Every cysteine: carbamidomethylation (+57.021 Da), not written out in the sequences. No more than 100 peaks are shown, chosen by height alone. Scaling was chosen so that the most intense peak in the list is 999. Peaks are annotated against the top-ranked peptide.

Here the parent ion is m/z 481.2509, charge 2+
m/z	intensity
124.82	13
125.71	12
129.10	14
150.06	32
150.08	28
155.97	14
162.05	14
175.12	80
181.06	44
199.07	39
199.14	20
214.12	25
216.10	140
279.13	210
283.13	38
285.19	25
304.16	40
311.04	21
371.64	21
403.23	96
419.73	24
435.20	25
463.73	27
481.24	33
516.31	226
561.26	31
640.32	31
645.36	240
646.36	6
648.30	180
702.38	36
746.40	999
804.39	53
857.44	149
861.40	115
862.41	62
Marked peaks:
- 746.40: y6
- 645.36: y5
- 516.31: y4
- 857.44: y7-NH3
- 216.10: b2
- 403.23: y3
- 175.12: y1
- 304.16: y2
- 199.07: b2-NH3
- 640.32: b6-H2O
- 646.36: y5 13C
Best match: SQTELVER
Certainty: confident
Modifications: none | Monoisotopic mass: 960.4876 Da | Share of listed intensity explained: 65% | Source protein: Putative transcriptional regulatory protein pdtaR (pdtaR, A0A6N2TKS9) | Species: Schaalia odontolytica | Observed mass: 960.487 Da | Stretches of unproven order: S1-Q2

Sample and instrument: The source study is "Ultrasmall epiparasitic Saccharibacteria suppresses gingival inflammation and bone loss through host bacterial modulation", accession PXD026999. Sample: Schaalia odontolytica. Conditions of this sample: material: cell wall; medium: brain heart infusion (BHI) broth; time: 24 h growth; extract: mutanolysin-released cell wall proteins. The protein sample was treated with trypsin for digestion. Spectrometer: Orbitrap Fusion.